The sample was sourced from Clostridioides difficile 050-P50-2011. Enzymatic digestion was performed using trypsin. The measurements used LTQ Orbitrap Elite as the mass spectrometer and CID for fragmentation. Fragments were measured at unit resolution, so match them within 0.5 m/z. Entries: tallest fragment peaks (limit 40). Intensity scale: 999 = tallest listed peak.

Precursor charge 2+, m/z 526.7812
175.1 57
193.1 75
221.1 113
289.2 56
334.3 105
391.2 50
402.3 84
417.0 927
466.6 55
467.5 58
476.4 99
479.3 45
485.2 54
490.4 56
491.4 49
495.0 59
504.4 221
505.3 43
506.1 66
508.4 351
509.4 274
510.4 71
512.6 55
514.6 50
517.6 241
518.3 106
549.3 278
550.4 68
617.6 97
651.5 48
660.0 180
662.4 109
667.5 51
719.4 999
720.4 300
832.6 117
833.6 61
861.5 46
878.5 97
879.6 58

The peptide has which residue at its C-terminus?
That is arginine (R).

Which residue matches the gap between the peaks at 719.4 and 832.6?
The spacing of 113.2 matches leucine or isoleucine (L/I), whose residue mass is 113.1.

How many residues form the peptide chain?
The peptide is 9 residues long.

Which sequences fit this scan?
GYIGLM[Oxidation]NIR
Match confidence: 0.99

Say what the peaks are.
175.1 [y1]; 193.1 [a2]; 221.1 [b2]; 334.3 [b3]; 391.2 [b4]; 402.3 [y3]; 417.0 [y7^2]; 476.4 [a5]; 504.4 [b5]; 505.3 [b5 13C]; 517.6 [precursor-18^2]; 549.3 [y4]; 550.4 [y4 13C]; 662.4 [y5]; 719.4 [y6]; 720.4 [y6 13C]; 832.6 [y7]; 833.6 [y7 13C]; 861.5 [b8-17]; 878.5 [b8]; 879.6 [b8 13C]

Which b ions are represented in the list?
b2, b3, b4, b5 and b8.